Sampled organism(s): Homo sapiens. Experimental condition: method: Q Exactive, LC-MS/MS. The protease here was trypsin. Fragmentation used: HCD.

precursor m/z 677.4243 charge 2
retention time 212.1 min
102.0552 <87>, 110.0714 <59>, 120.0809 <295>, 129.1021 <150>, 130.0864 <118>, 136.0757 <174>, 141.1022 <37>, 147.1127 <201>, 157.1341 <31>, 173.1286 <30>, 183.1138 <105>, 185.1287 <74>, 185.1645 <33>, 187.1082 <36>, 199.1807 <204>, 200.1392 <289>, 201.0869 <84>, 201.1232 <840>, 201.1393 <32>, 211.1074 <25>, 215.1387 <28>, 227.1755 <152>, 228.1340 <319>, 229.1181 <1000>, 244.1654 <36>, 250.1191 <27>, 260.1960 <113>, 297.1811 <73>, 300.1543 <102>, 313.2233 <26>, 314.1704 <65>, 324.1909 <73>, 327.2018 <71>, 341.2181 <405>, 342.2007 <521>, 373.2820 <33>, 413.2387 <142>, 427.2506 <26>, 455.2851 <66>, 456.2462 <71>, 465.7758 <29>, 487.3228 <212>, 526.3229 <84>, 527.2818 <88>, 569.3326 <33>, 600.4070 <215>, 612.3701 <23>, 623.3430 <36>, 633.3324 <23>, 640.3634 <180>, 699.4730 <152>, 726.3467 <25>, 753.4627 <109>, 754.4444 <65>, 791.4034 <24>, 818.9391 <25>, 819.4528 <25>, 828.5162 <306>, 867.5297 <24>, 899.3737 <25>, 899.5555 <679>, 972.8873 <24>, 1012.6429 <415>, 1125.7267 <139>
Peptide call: N[+0.9840]LLLAEVINIIK
Posterior probability: 99%
Close rivals: none found
Calculated monoisotopic mass: 1352.8279 Da; Share of listed intensity explained: 82%; Bonds covered: 10 of 11; Protein's organism: Homo sapiens
Interpreted peaks:
ion	m/z
E immonium	102.0552
y1-H2O	129.1021
y1-NH3	130.0864
y1	147.1127
int. LA-CO	157.1341
int. LA	185.1287
int. LL-CO	199.1807
int. IN-CO	200.1392
int. AE	201.0869
a2	201.1232
b2-H2O	211.1074
int. LL	227.1755
int. IN	228.1340
b2	229.1181
y2	260.1960
int. AEV	300.1543
int. LAE	314.1704
b3-H2O	324.1909
int. VIN	327.2018
int. INI	341.2181
b3	342.2007
y3	373.2820
int. LAEV	413.2387
b4	455.2851
int. EVIN	456.2462
y4	487.3228
b5	526.3229
y5	600.4070
y6	699.4730
b7	754.4444
y7	828.5162
b8	867.5297
y8	899.5555
y9	1012.6429
y10	1125.7267